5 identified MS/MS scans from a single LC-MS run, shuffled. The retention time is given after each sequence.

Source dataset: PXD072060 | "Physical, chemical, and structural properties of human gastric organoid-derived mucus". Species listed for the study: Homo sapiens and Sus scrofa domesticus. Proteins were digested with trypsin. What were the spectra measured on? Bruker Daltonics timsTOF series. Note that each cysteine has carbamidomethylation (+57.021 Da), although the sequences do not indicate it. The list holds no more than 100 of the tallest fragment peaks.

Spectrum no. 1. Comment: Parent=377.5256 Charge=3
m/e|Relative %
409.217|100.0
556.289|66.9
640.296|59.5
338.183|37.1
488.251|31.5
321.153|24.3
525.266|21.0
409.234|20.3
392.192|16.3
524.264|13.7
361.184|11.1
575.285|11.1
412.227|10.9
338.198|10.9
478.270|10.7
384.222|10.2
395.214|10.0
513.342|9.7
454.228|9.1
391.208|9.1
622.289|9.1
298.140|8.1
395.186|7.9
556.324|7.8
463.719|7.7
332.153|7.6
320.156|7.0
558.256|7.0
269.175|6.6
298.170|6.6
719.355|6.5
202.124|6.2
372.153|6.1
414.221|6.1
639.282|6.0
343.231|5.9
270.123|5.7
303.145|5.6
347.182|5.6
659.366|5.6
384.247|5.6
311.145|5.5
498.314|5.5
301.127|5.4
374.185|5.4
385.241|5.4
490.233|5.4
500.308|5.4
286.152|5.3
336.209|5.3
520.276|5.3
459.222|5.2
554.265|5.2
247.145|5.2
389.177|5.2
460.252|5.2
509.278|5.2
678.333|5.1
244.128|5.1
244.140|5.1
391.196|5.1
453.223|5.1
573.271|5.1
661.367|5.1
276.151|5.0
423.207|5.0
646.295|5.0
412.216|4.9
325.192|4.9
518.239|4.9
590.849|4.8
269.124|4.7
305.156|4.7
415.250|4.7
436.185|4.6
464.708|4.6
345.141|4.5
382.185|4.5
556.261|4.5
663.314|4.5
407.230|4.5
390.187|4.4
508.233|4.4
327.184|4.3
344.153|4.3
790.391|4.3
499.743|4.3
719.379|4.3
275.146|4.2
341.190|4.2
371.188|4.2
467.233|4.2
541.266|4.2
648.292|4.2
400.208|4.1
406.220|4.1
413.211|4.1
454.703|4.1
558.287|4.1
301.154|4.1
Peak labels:
mz,ion
409.217,y3+
556.289,y4+
338.183,y2+
321.153,y2-NH3+
392.192,y3-NH3+
575.285,b5+
384.222,a4+
391.208,y3-H2O+
395.186,b4-NH3+
558.256,b5-NH3+
719.355,y5+
244.128,b2+
412.216,b4+
790.391,y6+
Peptide matches:
* DKPAYFAYR - confident, 99%
Elution time: 21.4 minutes

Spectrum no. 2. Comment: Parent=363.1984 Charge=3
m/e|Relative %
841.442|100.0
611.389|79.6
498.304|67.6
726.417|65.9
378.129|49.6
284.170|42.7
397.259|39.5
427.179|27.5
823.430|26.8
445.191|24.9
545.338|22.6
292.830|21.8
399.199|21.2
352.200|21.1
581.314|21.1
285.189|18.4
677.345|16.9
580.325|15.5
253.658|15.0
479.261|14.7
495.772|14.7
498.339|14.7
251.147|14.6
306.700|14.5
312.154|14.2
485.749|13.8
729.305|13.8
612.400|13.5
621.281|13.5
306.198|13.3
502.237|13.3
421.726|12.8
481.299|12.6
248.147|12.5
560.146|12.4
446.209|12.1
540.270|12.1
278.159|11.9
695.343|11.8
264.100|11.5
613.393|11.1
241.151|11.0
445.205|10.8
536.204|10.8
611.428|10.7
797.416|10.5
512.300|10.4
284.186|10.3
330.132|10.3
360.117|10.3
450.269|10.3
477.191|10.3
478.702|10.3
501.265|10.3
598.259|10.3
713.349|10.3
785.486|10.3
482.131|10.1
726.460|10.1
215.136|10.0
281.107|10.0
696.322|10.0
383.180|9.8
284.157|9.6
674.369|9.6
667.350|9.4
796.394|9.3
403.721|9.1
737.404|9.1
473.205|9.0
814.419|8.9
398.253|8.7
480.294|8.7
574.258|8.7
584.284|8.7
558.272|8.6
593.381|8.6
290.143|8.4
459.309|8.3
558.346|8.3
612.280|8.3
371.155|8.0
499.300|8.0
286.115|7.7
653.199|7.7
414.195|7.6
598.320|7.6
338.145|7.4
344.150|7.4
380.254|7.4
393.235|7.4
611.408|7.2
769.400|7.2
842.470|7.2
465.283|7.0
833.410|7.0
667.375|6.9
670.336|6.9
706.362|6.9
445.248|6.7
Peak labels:
mz,ion
841.442,y7+
611.389,y5+
498.304,y4+
726.417,y6+
378.129,int FDD
284.170,y2+
397.259,y3+
823.430,y7-H2O+
445.191,int DDLT
352.200,int TLH
485.749,y8-H2O++
306.198,y5++
480.294,y4-H2O+
593.381,y5-H2O+
465.283,int LTLH
Peptide matches:
* VFDDLTLHK - confident, 99%
Elution time: 27.4 minutes

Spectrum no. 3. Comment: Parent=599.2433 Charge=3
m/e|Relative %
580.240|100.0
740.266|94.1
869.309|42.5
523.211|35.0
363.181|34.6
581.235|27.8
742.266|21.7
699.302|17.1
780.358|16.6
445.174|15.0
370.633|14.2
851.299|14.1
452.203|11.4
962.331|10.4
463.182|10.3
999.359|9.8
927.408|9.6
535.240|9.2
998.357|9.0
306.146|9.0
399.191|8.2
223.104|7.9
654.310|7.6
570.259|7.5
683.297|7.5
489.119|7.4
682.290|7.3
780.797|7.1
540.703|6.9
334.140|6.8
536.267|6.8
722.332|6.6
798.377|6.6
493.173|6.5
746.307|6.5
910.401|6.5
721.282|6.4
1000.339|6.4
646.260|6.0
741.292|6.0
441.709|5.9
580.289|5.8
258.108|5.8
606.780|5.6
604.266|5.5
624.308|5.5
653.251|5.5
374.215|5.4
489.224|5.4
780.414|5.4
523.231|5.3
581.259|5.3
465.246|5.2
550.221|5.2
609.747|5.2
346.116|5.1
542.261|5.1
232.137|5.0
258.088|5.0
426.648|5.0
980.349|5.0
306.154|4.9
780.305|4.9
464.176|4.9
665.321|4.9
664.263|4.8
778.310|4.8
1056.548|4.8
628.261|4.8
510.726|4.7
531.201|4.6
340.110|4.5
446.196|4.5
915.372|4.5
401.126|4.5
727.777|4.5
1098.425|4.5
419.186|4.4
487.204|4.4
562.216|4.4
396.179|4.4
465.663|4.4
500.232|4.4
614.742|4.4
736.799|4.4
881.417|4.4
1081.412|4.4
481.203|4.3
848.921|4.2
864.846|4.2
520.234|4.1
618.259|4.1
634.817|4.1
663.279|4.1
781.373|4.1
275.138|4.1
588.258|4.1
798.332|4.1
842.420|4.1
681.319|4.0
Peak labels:
mz,ion
580.240,y5+
740.266,y6+
869.309,y7+
523.211,y4+
363.181,y3+
699.302,b6+
780.358,b7-H2O+
370.633,y6++
851.299,y7-H2O+
999.359,y8+ iso1
927.408,b8+
998.357,y8+
306.146,b3+
570.259,b5+
780.797,y13-NH3++
540.703,y9-NH3++
798.377,b7+
542.261,a5+
232.137,y2+
426.648,y7-NH3++
980.349,y8-H2O+
780.305,y13-H2O++
664.263,y11++
487.204,int EVEE
Peptide matches:
* AFSYTEVEECGCMGR - confident, 99%
Elution time: 33.2 minutes

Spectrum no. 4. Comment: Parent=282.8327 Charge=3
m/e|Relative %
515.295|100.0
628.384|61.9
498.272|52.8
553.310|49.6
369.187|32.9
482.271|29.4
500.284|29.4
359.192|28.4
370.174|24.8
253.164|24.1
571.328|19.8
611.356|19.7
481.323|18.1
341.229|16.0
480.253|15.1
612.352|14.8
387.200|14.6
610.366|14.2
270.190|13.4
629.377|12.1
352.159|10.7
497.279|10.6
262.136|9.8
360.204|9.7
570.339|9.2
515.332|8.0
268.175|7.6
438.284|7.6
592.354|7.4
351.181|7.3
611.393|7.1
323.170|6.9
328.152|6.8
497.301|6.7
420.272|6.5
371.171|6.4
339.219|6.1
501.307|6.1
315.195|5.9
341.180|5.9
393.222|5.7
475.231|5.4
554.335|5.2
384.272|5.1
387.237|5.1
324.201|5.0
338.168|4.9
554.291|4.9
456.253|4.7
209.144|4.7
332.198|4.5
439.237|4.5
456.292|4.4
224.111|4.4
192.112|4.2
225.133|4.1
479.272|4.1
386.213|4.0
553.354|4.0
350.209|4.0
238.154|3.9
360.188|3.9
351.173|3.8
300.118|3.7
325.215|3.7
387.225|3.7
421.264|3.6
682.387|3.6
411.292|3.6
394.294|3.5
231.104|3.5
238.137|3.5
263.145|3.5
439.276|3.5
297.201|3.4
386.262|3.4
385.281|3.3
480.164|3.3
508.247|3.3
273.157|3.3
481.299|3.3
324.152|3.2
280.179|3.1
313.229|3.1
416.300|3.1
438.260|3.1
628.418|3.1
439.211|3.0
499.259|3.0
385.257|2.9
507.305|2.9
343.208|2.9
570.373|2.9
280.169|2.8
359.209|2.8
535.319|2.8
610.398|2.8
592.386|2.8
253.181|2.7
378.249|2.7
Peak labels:
mz,ion
515.295,y4+
628.384,y5+
498.272,y4-NH3+
369.187,int RPD
482.271,int IRPD
359.192,y3+
611.356,y5-NH3+
341.229,int AIR
610.366,y5-H2O+
497.279,y4-H2O+
262.136,y2+
438.284,int AIRP
341.180,y3-H2O+
332.198,b3+
350.209,y6++
682.387,y6-NH3+
Peptide matches:
* FAIRPDK - fairly confident, 95%
Elution time: 13.8 minutes

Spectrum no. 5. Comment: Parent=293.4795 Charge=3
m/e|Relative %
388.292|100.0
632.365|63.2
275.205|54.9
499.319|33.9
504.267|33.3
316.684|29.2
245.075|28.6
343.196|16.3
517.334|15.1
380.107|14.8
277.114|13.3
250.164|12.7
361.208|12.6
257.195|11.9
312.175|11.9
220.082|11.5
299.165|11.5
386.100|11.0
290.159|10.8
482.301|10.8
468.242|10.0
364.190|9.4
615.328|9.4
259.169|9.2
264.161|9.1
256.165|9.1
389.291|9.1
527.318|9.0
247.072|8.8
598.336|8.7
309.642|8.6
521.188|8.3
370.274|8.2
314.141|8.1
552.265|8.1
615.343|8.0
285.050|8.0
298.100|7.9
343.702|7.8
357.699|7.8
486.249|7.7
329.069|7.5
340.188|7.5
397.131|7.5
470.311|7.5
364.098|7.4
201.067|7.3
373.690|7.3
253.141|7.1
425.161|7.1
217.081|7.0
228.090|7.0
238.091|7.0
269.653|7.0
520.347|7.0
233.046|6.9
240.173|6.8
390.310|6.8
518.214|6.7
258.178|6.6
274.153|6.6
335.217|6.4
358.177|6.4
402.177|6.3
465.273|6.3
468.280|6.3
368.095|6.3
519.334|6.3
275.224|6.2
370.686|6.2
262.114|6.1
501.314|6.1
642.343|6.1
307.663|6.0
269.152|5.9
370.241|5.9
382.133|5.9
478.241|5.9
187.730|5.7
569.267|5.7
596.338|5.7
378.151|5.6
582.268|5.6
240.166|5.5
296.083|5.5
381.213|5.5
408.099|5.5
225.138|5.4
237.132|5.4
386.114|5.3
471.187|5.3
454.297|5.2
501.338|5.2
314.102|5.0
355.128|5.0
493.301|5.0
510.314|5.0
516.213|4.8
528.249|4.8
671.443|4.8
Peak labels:
mz,ion
388.292,y3+
632.365,y5+
275.205,y2+
499.319,y4-H2O+
316.684,y5++
517.334,y4+
250.164,y4-H2O++
257.195,y2-H2O+
615.328,y5-NH3+
259.169,y4++
247.072,b2+
373.690,y6-NH3++
258.178,y2-NH3+
Peptide matches:
* DMDELKK - fairly confident, 85%
Elution time: 7.9 minutes